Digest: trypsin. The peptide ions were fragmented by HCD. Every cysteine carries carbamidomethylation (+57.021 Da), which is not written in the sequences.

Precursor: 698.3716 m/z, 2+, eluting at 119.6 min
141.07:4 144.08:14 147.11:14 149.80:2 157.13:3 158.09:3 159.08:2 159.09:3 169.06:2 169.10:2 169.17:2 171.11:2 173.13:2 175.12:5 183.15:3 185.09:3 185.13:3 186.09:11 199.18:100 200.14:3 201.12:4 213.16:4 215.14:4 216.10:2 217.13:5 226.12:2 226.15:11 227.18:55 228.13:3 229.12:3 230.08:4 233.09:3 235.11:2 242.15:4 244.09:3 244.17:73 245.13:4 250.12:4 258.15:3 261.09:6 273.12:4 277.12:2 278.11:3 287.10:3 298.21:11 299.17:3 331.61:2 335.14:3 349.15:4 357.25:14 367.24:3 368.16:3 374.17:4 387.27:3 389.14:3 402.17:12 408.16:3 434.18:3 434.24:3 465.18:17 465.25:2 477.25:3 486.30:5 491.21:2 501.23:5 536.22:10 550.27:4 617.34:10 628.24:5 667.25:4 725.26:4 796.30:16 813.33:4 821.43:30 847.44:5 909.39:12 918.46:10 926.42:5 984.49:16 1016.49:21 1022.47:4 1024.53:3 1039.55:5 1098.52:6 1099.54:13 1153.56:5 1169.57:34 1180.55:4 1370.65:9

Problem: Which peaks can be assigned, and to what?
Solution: [(147.11, "y1 +K"), (244.17, "y2 +P"), (357.25, "y3 +I"), (486.30, "y4 +E"), (617.34, "y5 +M"), (821.43, "y7 +GF"), (984.49, "y8 +Y"), (1098.52, "y9 +N"), (1169.57, "y10 +A"), (227.18, "b2 +II"), (298.21, "b3 +A"), (226.15, "y2-H2O"), (1022.47, "b9-NH3"), (199.18, "a2"), (157.13, "internal IA-CO"), (158.09, "internal AN-CO"), (185.13, "internal IA"), (186.09, "internal AN"), (250.12, "internal NY-CO"), (261.09, "internal ME"), (278.11, "internal NY"), (299.17, "internal IAN"), (335.14, "internal NYG"), (349.15, "internal ANY"), (368.16, "internal YGF"), (408.16, "internal FME"), (465.18, "internal GFME")]

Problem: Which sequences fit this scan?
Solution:
1. IIANYGFMEIPK, confident, 99%

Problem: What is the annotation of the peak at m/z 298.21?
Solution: m/z 298.21, ion b3, the first 3 residues (IIA), charge 1+.